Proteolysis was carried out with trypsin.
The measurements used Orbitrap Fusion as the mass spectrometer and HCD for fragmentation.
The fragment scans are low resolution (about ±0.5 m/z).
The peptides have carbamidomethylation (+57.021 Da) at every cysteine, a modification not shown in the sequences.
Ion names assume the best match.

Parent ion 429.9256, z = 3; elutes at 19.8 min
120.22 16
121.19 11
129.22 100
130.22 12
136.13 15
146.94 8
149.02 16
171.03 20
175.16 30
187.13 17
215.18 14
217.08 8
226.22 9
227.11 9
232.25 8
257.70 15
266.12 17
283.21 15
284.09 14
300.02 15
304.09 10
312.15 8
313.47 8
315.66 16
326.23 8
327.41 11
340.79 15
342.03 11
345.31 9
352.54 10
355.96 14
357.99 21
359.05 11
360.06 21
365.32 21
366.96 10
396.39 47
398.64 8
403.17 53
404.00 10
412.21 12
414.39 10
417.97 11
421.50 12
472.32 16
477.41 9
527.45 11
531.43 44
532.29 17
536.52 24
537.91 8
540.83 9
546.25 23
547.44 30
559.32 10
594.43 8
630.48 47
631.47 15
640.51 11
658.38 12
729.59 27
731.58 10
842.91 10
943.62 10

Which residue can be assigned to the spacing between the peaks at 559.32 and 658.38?
A difference of 99.06 is observed; it matches valine (V), residue mass 99.07.

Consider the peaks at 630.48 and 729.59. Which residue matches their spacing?
With a residue mass of 99.07, valine (V) matches the gap of 99.11.

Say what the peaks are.
175.16 → y1+ +R
304.09 → y2+ +E
403.17 → y3+ +V
531.43 → y4+ +K
630.48 → y5+ +V
729.59 → y6+ +V
365.32 → y6++
943.62 → y8+ +TI
472.32 → y8++
536.52 → y9++ +K
396.39 → y10+++ +D
217.08 → b2+ +TD
345.31 → b3+ +K
559.32 → b5+ +TI
658.38 → b6+ +V
404.00 → y3+ M+1
532.29 → y4+ M+1
631.47 → y5+ M+1

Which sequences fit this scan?
#1 TDKTIVVKVER	0.99

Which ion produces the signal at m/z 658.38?
Identity of m/z 658.38: b6+ - the first 6 residues (TDKTIV), charge 1+.

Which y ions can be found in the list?
y1, y2, y3, y4, y5, y6, y8, y9 and y10.

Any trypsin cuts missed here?
n = 2; after K3 and K8.